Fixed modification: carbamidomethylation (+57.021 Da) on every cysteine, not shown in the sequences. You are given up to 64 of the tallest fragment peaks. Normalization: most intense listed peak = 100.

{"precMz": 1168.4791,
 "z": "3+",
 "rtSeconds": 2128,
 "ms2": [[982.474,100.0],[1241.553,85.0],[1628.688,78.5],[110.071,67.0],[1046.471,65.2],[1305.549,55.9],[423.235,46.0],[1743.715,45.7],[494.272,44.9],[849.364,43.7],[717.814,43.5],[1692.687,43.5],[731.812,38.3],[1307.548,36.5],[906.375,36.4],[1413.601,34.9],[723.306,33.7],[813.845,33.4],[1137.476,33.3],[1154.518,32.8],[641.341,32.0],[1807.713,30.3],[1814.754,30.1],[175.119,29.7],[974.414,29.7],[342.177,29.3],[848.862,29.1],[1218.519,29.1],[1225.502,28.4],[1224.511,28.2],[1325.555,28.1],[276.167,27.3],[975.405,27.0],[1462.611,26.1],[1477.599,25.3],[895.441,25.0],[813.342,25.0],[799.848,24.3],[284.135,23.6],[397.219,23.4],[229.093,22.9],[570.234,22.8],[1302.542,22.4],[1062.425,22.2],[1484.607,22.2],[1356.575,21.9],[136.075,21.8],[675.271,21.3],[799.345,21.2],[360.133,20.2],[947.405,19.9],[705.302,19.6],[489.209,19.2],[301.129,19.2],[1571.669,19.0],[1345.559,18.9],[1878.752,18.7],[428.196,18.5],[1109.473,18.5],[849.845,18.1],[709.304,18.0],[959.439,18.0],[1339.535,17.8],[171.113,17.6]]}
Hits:
1) IGGNMNYSHYSTHAANGGNGKSSDSGNMFAFTR, carrying an iron(III) ion in place of three protons (+52.911 Da) at an undetermined site: 0.40
Ion assignments:
mz,ion
175.119,y1
276.167,y2
423.235,y3
494.272,y4
641.341,y5
171.113,b2
342.177,b4
974.414,b9
1137.476,b10
1224.511,b11
1325.555,b12
1462.611,b13
731.812,b13²⁺
570.234,b6-NH3
1307.548,b12-H2O
723.306,b13-NH3²⁺
1814.754,b18-H2O
229.093,internal-GGN
360.133,internal-NMN
489.209,internal-HYST
110.071,imm H
136.075,imm Y

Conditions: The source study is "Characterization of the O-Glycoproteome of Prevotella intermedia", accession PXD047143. Organism(s): Prevotella intermedia ATCC 25611 = DSM 20706. Recorded for this sample: strain: ATCC 25611. Proteolysis was carried out with trypsin. Measurements were performed with Orbitrap Fusion Lumos as the instrument.